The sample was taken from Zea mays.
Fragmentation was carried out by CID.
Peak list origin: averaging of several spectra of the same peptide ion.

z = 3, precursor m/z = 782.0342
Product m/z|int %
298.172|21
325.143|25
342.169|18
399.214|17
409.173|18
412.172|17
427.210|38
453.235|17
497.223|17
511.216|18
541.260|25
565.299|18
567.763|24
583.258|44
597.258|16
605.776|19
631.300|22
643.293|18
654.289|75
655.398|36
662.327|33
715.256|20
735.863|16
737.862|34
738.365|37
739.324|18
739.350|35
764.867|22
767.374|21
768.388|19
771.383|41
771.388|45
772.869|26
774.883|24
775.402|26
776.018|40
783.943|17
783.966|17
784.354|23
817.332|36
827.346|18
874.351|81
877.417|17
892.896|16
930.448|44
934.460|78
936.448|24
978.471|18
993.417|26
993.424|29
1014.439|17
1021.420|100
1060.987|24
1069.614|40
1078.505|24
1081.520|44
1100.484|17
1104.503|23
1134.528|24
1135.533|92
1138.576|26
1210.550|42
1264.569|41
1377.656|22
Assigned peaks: b8^2+ (409.173); b10^2+ (511.216); y9^2+ (541.260); b11^2+ (567.763); b6 (597.258); y10^2+ (605.776); b7 (654.289); y11^2+ (662.327); y12^2+ (735.863); y7 (771.388); precursor-18^3+ (776.018); b8 (817.332); b9 (874.351); y16-17^2+ (930.448); y8 (934.460); a10 (993.424); b10 (1021.420); y9 (1081.520); b11 (1134.528); y10 (1210.550)
Top hit: HSGVSEGYGFIEFYTHVSAEK
Estimated probability: 90%
Chemical formula: C107H150N26O34; Monoisotopic mass: 2343.0808 Da; Bonds covered: 9 of 20; Order taken from the database: H1-E6, T15-K21